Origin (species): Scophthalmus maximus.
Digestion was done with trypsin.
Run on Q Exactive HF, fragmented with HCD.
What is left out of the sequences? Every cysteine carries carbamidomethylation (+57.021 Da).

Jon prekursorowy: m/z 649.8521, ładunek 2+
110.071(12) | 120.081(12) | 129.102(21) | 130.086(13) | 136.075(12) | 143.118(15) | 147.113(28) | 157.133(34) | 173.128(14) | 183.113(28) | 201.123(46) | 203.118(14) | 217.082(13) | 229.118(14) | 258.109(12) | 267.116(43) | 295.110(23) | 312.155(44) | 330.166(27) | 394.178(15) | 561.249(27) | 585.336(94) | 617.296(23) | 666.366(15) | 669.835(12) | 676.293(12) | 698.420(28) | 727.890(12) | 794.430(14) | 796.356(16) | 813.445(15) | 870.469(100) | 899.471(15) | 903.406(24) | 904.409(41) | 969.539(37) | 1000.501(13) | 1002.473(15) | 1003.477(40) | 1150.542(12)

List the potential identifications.
LSEVGDLPGANVK (99%)

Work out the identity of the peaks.
147.113 [y1], 585.336 [y6], 698.420 [y7], 813.445 [y8], 870.469 [y9], 969.539 [y10], 201.123 [b2], 330.166 [b3], 129.102 [y1-H2O], 130.086 [y1-NH3], 183.113 [b2-H2O], 312.155 [b3-H2O], 173.128 [a2], 217.082 [internal SE], 229.118 [internal EV]
Probably mixed in: M[Oxidation]FVDLNPDSDK (2+), giving 295.110 [b2], 394.178 [b3], 561.249 [y5], 903.406 [y8], 1002.473 [y9]